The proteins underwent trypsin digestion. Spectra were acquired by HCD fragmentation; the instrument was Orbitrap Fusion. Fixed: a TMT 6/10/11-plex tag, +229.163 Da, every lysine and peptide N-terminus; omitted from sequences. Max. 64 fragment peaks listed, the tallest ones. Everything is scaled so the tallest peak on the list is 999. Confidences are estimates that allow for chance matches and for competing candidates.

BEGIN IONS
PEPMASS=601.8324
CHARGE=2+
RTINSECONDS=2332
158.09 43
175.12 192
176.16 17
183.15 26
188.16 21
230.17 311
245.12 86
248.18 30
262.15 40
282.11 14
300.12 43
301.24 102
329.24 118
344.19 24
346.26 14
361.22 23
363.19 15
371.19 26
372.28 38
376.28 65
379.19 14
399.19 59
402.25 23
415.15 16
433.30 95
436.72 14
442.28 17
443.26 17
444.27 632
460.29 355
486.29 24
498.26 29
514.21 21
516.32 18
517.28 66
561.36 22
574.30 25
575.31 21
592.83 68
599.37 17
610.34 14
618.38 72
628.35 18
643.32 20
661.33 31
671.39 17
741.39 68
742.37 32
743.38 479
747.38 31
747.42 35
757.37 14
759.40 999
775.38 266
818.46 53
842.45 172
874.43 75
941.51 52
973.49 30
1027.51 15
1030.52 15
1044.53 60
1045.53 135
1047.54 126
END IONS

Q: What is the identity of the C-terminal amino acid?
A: Arginine, written R.

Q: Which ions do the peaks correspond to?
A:
* 175.12 = y_1 +R
* 262.15 = y_2 +S
* 361.22 = y_3 +V
* 460.29 = y_4 +V
* 575.31 = y_5 +D
* 759.40 = y_7 +PS
* 874.43 = y_8 +D
* 329.24 = b_1 +V
* 444.27 = b_2 +D
* 628.35 = b_4 +PS
* 743.38 = b_5 +D
* 842.45 = b_6 +V
* 941.51 = b_7 +V
* 158.09 = y_1-NH3
* 245.12 = y_2-NH3
* 344.19 = y_3-NH3
* 442.28 = y_4-H2O
* 443.26 = y_4-NH3
* 741.39 = y_7-H2O
* 742.37 = y_7-NH3
* 610.34 = b_4-H2O
* 301.24 = a_1
* 592.83 = precursor-H2O++
* 282.11 = internal DPS-H2O
* 300.12 = internal DPS
* 399.19 = internal PSDV
* 415.15 = internal DPSD
* 498.26 = internal PSDVV
* 230.17 = whole tag

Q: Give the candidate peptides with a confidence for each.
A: VDPSDVVSR
P(correct): 0.99

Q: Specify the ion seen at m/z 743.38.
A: The peak at m/z 743.38 belongs to b_5, i.e. the first 5 residues (VDPSD), charge 1+.

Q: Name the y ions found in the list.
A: y1, y2, y3, y4, y5, y7 and y8.